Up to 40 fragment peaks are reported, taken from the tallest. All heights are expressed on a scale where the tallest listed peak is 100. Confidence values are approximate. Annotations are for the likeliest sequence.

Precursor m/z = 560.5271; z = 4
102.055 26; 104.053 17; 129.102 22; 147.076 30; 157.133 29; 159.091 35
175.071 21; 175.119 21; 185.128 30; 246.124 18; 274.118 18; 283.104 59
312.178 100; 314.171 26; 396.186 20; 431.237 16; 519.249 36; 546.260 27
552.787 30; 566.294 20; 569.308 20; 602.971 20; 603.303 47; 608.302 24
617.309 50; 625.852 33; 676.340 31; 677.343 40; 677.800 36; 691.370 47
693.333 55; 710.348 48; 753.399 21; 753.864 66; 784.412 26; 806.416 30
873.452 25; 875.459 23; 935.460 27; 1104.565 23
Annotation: 102.055 (immonium E), 129.102 (y1-H2O), 157.133 (a2), 159.091 (immonium W), 185.128 (b2), 314.171 (int(ALE)), 552.787 (y9^2+), 608.302 (y10-H2O^2+), 617.309 (y10^2+), 710.348 (y11^2+), 753.864 (y12^2+), 1104.565 (y9)
Best match: ALICSASSSWETDWNKALEK
Match confidence: good
Close rivals: none
Calculated mass: 2238.0627 Da
Explained intensity: 32%
Bonds covered: 5 of 19
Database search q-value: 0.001
Protein match: Thioredoxin domain (Amuc_1841, B2UN47)
Position in protein: 17-36
Precursor neutral mass: 2238.079 Da
Specificity: one end was not made by the enzyme
Stretches of unproven order: A1-L2, I3-S8, T12-K20

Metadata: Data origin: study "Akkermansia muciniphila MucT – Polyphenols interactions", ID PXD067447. organism=Akkermansia muciniphila ATCC BAA-835. The sample: strain: MucT (ATCC BAA-835); material: cells; medium: basal medium; treatment: vehicle control; time: 21 h. Digestion: trypsin. The spectra come from Orbitrap Exploris 480, and fragmentation was by HCD.